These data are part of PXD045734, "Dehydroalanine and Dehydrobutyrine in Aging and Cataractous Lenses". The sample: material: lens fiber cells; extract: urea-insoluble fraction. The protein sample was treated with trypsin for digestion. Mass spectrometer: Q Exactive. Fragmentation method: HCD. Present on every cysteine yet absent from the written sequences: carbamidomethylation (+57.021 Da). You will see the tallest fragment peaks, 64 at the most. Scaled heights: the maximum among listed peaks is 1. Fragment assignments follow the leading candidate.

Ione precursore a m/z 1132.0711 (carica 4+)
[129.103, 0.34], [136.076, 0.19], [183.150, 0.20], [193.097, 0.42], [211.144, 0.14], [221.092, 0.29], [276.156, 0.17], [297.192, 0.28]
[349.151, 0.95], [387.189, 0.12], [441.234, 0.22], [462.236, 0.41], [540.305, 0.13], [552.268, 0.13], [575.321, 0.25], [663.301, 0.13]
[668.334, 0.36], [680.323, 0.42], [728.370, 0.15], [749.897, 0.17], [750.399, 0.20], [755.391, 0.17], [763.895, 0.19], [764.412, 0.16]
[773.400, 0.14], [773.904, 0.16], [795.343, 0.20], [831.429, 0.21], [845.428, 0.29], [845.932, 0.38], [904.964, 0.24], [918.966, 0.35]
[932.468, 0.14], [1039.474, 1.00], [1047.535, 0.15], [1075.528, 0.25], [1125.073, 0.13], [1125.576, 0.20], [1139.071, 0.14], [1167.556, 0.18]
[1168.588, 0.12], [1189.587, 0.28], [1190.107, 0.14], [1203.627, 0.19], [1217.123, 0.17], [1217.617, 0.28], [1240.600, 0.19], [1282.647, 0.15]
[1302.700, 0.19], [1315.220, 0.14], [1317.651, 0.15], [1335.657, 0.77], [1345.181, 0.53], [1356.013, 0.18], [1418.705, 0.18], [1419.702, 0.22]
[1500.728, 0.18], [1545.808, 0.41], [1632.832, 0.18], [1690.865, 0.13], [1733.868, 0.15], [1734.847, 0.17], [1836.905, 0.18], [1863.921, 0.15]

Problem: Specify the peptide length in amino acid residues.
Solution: 39 amino acid residues.

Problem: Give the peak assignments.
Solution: {"y8": 1039.474, "b3": 349.151, "y11": 1335.657, "y24++": 1345.181, "a2": 193.097, "y5": 680.323, "b4": 462.236, "y13": 1545.808, "b14++ iso1": 845.932, "y11++": 668.334, "b15++": 918.966, "y1-H2O": 129.103, "b14++": 845.428, "b2": 221.092, "PAK internal": 297.192, "b21++ iso1": 1217.617, "y21++": 1189.587, "y19++": 1075.528, "b5": 575.321, "PLTE internal": 441.234, "y6": 795.343, "y20++ iso1": 1125.576, "PL-CO internal": 183.150, "b10": 1203.627, "b11": 1302.700, "imm. Y": 136.076, "b13++": 763.895, "y25++": 1418.705, "b15": 1836.905, "y9": 1167.556, "y14": 1632.832, "y2": 276.156, "b21++": 1217.123, "b13-NH3++": 755.391, "y13++ iso1": 773.904, "b22++": 1282.647, "y34+++": 1317.651, "y15": 1733.868, "b19++": 1139.071, "PL internal": 211.144, "y13++": 773.400, "y4": 552.268, "y5-NH3": 663.301, "PLTEV internal": 540.305, "y20++": 1125.073, "y3-H2O": 387.189}

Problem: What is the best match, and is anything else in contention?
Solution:
  GYQLLEEEKIVSHYFPLTEVGMVETSPLPAKPFN[+0.9840]QFEEK | 0.95

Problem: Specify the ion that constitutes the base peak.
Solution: Ion y8 is the peak at m/z 1039.474: the last 8 residues (PFNQFEEK), charge 1+.

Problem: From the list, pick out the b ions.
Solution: b2, b3, b4, b5, b10, b11, b13, b14, b15, b19, b21 and b22.

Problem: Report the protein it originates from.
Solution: Gap junction alpha-8 protein (GJA8, P48165), residues 265 to 303.